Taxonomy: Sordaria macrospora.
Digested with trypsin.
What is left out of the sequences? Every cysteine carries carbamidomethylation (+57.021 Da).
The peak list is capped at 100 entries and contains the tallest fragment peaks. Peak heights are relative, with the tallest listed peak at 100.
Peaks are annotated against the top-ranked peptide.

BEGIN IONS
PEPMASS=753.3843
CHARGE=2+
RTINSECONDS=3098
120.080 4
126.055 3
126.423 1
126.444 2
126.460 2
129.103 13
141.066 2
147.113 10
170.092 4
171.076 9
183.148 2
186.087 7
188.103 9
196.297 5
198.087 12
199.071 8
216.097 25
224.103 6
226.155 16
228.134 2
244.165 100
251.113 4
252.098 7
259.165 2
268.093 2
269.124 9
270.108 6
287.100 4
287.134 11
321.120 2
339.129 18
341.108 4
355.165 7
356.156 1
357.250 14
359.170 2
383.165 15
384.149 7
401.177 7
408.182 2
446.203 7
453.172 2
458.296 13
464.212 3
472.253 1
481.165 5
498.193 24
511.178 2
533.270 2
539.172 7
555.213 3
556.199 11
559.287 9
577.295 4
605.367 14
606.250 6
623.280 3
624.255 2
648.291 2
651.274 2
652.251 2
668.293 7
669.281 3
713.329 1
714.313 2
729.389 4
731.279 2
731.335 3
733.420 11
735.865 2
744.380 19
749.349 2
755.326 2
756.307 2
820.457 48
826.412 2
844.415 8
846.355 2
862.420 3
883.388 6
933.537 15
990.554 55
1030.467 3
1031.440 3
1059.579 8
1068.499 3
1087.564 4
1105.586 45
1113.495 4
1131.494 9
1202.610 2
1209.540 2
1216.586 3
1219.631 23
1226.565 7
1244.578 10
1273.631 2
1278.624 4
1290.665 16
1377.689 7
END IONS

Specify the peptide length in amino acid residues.
Length: 14 residues.

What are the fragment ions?
244.165 → y2
990.554 → y9
820.457 → y7
1105.586 → y10
216.097 → b2
498.193 → b5-H2O
1219.631 → y11
744.380 → p-H2O(2+)
226.155 → y2-H2O
1290.665 → y12
933.537 → y8
383.165 → b4-H2O
357.250 → y3
605.367 → y5
458.296 → y4
129.103 → y1-H2O
198.087 → b2-H2O
556.199 → b6-NH3
287.134 → b3
733.420 → y6
147.113 → y1
1244.578 → b12-H2O
269.124 → b3-H2O
188.103 → a2
1131.494 → b11-H2O
199.071 → b2-NH3
668.293 → b7-H2O
401.177 → b4
384.149 → b4-NH3
1377.689 → y13
186.087 → int AN
883.388 → b9-H2O
270.108 → b3-NH3
120.080 → Imm-F
287.100 → int NN(deam)G
1087.564 → y10-H2O
669.281 → b7-NH3
464.212 → int SQFT
1031.440 → b10-NH3
555.213 → b6-H2O
1030.467 → b10-H2O
755.326 → b8-H2O
1273.631 → y12-NH3
1202.610 → y11-NH3
756.307 → b8-NH3

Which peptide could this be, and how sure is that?
QSANN(deam)GISQFTLPK 99%

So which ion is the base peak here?
At m/z 244.165 the ion is y2, which denotes the last 2 residues (PK), charge 1+.

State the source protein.
Peptide N-acetyl-beta-D-glucosaminyl asparaginase amidase A N-terminal domain-containing protein (SMACR_08359, A0A8S8ZKQ0), residues 333 to 346.

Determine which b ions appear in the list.
b2, b3 and b4.

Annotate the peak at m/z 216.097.
The ion at m/z 216.097 is b2, corresponding to the first 2 residues (QS), charge 1+.